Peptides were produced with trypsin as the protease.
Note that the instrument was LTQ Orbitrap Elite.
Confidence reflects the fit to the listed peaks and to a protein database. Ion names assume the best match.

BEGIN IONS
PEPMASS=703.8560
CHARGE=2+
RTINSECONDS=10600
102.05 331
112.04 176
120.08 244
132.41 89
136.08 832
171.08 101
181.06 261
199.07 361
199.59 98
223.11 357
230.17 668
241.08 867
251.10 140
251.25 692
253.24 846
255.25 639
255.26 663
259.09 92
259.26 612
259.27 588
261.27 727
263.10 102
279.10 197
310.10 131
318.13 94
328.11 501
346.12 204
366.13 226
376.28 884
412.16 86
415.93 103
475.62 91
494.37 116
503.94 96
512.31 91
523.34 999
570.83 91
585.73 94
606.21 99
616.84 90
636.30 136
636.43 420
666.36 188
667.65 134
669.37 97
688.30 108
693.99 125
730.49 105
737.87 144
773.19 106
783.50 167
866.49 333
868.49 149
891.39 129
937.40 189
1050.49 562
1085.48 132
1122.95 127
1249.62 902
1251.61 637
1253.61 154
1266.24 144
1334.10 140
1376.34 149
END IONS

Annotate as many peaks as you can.
376.28 y_1, 523.34 y_2, 636.43 y_3, 783.50 y_4, 259.09 b_2, 346.12 b_3, 241.08 b_2-H2O, 328.11 b_3-H2O, 606.21 b_5-H2O, 102.05 a_1, 318.13 a_3, 366.13 int. SYD, 120.08 imm F, 136.08 imm Y, 230.17 whole tag

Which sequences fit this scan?
(ac)-SESYDFLFK(tmt) (confidence 99%)

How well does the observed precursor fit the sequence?
Calculation gives m/z 703.8557, hence an error of +0.4 ppm.